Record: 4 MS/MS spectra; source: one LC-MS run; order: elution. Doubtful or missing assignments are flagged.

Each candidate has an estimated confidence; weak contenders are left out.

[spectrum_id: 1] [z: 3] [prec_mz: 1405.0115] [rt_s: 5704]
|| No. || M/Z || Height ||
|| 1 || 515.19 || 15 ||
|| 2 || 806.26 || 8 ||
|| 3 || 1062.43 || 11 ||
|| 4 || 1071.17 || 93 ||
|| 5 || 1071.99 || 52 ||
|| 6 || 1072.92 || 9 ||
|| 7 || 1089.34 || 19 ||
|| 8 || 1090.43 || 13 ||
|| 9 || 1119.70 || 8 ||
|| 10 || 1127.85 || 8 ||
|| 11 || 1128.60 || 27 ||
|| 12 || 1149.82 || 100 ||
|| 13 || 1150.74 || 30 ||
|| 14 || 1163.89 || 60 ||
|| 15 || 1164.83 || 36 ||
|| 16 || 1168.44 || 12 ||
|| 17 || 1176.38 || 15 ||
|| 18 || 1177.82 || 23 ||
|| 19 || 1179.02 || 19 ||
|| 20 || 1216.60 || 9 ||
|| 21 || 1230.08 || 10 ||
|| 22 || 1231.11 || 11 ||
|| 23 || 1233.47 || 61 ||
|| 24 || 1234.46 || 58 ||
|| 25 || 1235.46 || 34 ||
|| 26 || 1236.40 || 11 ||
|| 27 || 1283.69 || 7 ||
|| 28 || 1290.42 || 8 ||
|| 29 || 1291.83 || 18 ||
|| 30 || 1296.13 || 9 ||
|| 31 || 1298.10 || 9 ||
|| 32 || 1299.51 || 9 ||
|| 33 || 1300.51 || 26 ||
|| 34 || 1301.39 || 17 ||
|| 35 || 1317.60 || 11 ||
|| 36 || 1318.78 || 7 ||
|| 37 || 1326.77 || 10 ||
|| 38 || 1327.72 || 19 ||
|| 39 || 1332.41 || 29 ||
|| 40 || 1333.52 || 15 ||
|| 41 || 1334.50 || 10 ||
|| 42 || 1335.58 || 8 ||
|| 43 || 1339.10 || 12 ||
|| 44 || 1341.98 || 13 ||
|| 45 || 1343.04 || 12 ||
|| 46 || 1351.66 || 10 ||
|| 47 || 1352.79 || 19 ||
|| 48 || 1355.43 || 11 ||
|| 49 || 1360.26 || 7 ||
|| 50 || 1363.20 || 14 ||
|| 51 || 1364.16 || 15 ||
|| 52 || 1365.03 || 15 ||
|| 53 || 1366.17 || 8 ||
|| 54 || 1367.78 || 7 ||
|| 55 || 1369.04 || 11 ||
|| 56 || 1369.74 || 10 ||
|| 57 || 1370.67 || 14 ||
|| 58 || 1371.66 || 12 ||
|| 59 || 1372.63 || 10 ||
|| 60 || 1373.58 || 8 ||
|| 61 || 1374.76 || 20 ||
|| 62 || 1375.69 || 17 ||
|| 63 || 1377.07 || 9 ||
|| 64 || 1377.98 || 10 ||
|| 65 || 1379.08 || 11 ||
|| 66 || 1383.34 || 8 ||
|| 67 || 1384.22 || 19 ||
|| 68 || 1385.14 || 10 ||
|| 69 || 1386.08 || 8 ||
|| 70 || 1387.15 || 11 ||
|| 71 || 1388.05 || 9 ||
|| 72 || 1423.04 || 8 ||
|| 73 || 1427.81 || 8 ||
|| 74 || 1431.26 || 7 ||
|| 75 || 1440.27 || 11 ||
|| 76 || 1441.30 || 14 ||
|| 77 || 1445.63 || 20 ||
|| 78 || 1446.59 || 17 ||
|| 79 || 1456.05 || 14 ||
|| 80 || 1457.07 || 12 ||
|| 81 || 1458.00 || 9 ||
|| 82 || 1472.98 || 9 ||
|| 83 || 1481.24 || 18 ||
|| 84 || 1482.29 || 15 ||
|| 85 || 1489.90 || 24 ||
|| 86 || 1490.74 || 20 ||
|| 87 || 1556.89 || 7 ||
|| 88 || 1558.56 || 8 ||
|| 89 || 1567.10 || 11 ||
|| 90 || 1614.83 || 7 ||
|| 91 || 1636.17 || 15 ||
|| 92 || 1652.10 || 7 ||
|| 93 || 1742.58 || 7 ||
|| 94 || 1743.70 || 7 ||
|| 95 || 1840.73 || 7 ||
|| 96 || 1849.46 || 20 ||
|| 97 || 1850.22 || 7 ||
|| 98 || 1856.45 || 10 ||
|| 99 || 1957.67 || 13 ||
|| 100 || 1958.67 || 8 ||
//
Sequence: IFSGPSSEQFGYSVQQLTN(deam)PQGNWLLVGSPWSGFPENR isolated at M+1
Probability correct: 0.80
Precursor neutral mass: 4212.013 Da (M+1 peak)
Ion assignments: 515.19 is y_4; 806.26 is y_7; 1071.17 is y_19^2; 1089.34 is y_9; 1090.43 is y_9+i; 1119.70 is y_20-H2O^2; 1128.60 is y_20^2; 1168.44 is b_22-H2O^2; 1176.38 is y_10; 1177.82 is b_22^2; 1233.47 is y_11; 1299.51 is y_23^2; 1300.51 is b_12; 1301.39 is b_12+i; 1327.72 is b_24^2; 1332.41 is y_12; 1333.52 is y_12+i; 1384.22 is b_25^2; 1445.63 is y_13; 1446.59 is y_13+i; 1481.24 is b_27-H2O^2; 1614.83 is b_15; 1742.58 is b_16; 1743.70 is b_16+i; 1849.46 is b_34^2

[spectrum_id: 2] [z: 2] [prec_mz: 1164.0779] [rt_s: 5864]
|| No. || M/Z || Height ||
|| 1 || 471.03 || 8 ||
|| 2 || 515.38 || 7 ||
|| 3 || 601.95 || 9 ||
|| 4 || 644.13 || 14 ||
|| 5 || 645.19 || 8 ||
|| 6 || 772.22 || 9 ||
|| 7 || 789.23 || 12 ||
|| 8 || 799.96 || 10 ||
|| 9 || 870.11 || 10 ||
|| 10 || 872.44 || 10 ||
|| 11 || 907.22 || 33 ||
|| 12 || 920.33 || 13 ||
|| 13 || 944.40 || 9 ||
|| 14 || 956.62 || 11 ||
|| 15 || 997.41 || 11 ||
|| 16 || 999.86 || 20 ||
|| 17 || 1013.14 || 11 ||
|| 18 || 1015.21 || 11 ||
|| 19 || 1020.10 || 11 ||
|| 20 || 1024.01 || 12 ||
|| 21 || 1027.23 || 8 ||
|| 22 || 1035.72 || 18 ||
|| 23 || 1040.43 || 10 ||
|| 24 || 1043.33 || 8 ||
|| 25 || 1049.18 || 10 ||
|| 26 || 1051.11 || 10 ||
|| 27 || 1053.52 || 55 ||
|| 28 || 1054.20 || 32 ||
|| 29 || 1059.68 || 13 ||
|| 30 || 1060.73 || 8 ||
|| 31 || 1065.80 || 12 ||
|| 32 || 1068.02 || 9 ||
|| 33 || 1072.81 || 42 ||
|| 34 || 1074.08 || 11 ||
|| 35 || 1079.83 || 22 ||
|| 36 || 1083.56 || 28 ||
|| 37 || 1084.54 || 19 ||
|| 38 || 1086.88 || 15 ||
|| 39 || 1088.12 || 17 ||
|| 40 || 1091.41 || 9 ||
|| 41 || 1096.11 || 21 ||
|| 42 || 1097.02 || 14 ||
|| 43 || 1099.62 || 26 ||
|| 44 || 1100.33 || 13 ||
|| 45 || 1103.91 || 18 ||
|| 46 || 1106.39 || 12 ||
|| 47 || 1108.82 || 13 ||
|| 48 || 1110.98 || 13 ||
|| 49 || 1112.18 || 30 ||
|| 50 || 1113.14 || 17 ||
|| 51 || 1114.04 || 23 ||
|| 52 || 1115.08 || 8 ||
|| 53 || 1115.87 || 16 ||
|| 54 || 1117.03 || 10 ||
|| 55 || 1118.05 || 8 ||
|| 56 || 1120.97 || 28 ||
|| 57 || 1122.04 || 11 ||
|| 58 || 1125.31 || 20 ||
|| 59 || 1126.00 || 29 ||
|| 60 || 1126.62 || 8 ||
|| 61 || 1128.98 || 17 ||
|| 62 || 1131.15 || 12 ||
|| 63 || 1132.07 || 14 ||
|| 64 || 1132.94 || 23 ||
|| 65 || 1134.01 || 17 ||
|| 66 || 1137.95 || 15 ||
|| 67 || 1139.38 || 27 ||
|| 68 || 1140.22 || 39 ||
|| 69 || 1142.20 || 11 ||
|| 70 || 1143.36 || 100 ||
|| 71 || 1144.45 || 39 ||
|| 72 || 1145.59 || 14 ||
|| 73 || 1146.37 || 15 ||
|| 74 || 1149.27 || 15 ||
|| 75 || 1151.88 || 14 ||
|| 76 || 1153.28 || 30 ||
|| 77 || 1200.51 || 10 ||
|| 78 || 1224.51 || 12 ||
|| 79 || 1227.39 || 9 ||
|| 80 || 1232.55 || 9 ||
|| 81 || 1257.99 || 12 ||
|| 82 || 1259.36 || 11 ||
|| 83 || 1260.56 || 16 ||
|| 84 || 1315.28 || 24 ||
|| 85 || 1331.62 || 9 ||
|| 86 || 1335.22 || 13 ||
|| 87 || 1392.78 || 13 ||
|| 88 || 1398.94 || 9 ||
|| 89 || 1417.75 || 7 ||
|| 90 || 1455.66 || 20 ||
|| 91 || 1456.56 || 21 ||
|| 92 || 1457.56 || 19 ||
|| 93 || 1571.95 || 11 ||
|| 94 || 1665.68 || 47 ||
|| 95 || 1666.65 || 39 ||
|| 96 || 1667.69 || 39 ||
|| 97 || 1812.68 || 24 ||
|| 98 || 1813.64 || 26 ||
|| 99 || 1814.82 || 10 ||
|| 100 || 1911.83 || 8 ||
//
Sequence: NSTIVFPLPVDMLQGIMGSNH(cam)
Probability correct: 0.20
Could also be: NSTIVFPLPVDMLQGIM(cam)GSNH (0.10)
The doubt is over which residue is modified.
Precursor neutral mass: 2326.141 Da
Ion assignments (top candidate): 471.03 is y_4; 515.38 is b_5; 601.95 is y_5; 644.13 is b_6-H2O; 772.22 is y_7; 872.44 is b_8; 907.22 is y_16^2; 956.62 is y_17^2; 1013.14 is y_18^2 or y_9; 1126.62 is y_10-H2O; 1144.45 is y_10; 1145.59 is y_10+i; 1259.36 is y_11; 1455.66 is y_13; 1456.56 is y_13+i; 1665.68 is y_15; 1666.65 is y_15+i; 1812.68 is y_16; 1813.64 is y_16+i; 1911.83 is y_17

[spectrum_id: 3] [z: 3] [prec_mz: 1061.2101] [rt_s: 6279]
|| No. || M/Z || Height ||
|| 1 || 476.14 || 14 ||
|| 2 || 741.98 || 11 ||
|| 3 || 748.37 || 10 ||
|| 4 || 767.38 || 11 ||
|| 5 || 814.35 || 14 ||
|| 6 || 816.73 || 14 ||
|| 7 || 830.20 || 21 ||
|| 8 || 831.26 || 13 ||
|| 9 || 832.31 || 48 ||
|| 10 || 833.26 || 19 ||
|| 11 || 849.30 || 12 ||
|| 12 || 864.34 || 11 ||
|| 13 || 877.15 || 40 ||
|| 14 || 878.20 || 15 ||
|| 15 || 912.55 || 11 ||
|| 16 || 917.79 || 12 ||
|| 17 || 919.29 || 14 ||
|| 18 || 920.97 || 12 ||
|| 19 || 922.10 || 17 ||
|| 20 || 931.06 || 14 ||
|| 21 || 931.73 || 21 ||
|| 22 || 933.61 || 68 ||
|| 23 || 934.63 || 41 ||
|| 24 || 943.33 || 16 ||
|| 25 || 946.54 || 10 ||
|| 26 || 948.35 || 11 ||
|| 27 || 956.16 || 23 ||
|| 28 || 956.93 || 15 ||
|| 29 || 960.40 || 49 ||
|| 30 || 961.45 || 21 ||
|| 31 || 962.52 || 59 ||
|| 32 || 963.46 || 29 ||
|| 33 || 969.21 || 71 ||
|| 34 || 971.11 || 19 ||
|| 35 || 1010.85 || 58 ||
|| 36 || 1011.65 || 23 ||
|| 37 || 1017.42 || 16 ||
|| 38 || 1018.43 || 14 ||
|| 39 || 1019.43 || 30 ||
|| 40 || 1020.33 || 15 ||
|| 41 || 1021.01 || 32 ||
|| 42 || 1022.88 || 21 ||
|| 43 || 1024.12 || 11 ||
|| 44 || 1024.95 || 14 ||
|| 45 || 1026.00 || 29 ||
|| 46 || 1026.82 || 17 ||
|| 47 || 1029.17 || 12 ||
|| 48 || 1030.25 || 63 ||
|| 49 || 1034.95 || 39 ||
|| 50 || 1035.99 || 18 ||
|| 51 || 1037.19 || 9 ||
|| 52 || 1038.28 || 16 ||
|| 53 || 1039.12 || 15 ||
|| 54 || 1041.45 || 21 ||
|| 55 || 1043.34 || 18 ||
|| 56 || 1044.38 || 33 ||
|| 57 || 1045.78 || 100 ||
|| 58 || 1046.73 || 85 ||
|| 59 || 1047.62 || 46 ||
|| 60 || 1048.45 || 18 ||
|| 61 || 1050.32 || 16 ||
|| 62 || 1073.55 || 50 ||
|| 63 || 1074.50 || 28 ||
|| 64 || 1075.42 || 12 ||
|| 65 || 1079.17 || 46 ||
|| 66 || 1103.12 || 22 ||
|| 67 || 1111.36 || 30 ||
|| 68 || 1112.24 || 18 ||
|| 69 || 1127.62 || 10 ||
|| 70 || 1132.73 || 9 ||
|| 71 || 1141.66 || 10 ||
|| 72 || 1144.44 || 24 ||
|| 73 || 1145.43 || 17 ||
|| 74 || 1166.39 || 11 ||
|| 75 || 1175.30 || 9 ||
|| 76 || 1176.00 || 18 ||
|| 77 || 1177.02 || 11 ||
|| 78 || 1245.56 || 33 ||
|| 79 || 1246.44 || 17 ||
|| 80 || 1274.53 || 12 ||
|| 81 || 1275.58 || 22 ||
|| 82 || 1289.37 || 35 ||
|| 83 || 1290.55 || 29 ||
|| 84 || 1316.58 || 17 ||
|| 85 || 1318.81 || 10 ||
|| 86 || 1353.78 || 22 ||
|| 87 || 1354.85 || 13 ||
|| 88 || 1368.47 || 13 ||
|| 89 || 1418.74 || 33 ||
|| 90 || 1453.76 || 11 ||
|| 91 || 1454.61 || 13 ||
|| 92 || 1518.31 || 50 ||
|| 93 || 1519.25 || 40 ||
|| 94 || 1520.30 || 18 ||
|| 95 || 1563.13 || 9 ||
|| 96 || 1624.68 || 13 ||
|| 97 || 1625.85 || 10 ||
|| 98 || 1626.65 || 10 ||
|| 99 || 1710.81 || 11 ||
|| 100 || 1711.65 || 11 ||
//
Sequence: (cam)-IQLLEEELDRAQEQLATALQNLEEAEK
Probability correct: 0.40
Could also be: IQLLEE(cam)ELDRAQEQLATALQNLEEAEK (0.05); IQLLE(cam)EELDRAQEQLATALQNLEEAEK (0.05); IQLLEEE(cam)LDRAQEQLATALQNLEEAEK (0.05)
The doubt is over which residue is modified.
Precursor neutral mass: 3180.608 Da
Ion assignments (top candidate): 476.14 is y_4; 748.37 is b_12^2; 814.35 is y_7-H2O; 832.31 is y_7; 833.26 is y_7+i; 877.15 is b_14^2; 912.55 is b_7; 933.61 is b_15^2; 943.33 is y_17^2 or y_8-NH3; 960.40 is y_8; 961.45 is y_8+i; 969.21 is b_16^2; 1019.43 is b_17^2; 1073.55 is y_9; 1074.50 is y_9+i; 1079.17 is y_19^2; 1111.36 is b_19^2; 1144.44 is y_10; 1145.43 is y_10+i; 1245.56 is y_11; 1246.44 is y_11+i; 1289.37 is b_22^2; 1316.58 is y_12; 1353.78 is b_23^2; 1453.76 is b_25^2; 1518.31 is b_26^2; 1624.68 is b_13; 1625.85 is b_13+i

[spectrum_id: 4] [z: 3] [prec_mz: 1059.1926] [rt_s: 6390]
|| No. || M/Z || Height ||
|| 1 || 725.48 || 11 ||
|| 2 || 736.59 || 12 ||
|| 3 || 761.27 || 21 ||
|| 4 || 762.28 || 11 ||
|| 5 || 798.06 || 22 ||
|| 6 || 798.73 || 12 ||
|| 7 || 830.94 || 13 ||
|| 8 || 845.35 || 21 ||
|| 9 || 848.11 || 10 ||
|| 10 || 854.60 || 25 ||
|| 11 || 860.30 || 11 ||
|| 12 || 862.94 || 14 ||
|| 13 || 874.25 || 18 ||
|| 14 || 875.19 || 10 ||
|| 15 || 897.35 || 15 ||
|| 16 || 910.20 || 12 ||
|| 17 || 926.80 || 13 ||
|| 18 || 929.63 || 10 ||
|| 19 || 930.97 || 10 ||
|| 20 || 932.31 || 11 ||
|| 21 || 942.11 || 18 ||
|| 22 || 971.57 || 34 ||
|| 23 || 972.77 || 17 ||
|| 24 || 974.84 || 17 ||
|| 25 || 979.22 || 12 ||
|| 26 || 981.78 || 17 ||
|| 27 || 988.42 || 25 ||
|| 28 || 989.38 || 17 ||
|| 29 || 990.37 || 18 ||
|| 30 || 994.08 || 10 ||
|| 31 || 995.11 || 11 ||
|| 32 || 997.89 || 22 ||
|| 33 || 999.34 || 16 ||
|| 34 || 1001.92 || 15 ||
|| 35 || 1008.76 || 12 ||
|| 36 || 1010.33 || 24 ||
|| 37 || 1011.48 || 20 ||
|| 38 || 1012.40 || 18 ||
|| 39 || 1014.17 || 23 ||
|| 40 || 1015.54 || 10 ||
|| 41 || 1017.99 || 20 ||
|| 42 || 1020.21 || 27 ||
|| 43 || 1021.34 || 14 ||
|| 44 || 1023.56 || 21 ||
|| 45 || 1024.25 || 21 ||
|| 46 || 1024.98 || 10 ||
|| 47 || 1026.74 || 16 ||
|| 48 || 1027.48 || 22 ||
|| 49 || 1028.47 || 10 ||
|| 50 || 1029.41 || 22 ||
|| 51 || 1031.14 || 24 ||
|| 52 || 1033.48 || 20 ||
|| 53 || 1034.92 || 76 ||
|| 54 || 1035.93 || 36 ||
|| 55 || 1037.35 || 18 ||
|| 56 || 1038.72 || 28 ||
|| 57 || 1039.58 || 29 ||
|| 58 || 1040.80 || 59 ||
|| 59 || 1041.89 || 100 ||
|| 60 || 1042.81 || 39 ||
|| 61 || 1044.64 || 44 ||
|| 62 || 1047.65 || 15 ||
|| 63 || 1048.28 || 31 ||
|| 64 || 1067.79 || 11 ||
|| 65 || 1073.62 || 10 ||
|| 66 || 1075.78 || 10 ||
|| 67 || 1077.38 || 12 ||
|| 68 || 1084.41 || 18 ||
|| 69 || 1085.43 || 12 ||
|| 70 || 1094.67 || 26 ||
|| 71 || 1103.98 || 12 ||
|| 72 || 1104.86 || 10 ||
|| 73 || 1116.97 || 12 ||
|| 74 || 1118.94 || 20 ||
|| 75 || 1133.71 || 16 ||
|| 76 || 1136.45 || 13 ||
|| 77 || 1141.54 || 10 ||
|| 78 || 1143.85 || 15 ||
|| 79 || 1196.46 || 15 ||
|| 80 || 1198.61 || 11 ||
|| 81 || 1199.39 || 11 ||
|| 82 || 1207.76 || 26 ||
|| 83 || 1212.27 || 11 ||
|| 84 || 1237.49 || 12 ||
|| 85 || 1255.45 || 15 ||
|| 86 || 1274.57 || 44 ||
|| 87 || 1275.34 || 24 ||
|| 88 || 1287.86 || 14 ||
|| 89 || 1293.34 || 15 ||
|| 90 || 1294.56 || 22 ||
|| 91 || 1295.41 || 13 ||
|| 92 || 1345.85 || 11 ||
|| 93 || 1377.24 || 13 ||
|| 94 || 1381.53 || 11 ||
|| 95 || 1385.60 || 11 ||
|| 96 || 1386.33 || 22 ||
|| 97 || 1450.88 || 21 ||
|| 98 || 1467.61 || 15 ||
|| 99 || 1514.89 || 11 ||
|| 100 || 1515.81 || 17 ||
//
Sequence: EDPLKDLNDLAQELISSGTFNIDQIEEK isolated at M+1
Probability correct: 0.30
Could also be: EDPLKDLNDLAQELISSGTFN(deam)IDQIEEK (0.20); EDPLKDLNDLAQELISSGTFNIDQ(deam)IEEK (0.15); EDPLKDLN(deam)DLAQELISSGTFNIDQIEEK (0.15)
Precursor neutral mass: 3174.556 Da (M+1 peak)
Ion assignments (top candidate): 761.27 is y_6; 762.28 is y_6+i; 798.06 is b_14^2; 854.60 is b_15^2; 988.42 is y_8; 989.38 is y_8+i; 1207.76 is b_22^2; 1467.61 is y_13

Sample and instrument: Peptides were generated by digestion with trypsin. Frag. method: CID. Fragment masses are of low resolution, good to about 0.5 m/z.